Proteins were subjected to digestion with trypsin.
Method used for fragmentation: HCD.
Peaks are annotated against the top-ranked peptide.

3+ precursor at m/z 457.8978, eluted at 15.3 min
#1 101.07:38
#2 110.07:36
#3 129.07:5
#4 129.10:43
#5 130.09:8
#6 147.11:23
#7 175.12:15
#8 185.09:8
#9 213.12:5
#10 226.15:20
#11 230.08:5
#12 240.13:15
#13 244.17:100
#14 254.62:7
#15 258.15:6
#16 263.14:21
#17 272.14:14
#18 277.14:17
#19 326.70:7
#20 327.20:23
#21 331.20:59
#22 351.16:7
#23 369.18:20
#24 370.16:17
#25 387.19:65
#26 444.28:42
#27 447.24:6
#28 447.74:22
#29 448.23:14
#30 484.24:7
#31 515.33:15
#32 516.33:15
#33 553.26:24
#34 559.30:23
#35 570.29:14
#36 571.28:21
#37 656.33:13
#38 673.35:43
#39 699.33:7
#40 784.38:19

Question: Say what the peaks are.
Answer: 101.07 = Q immonium; 129.10 = y_1-H2O; 130.09 = y_1-NH3; 147.11 = y_1; 185.09 = b_3-H2O^2; 226.15 = y_2-H2O; 230.08 = internal ND; 240.13 = b_2-H2O; 244.17 = y_2; 258.15 = b_2; 277.14 = b_5-H2O^2; 331.20 = y_3; 369.18 = b_3-H2O; 370.16 = b_3-NH3; 387.19 = b_3; 444.28 = y_4; 484.24 = b_4; 553.26 = b_5-H2O; 559.30 = y_5; 571.28 = b_5; 656.33 = y_6-NH3; 673.35 = y_6; 699.33 = b_6; 784.38 = y_7-NH3

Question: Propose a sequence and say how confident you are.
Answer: KEEPSQNDISPK
P(correct): 99%
Also possible: none

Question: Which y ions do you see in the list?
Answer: y1, y2, y3, y4, y5 and y6.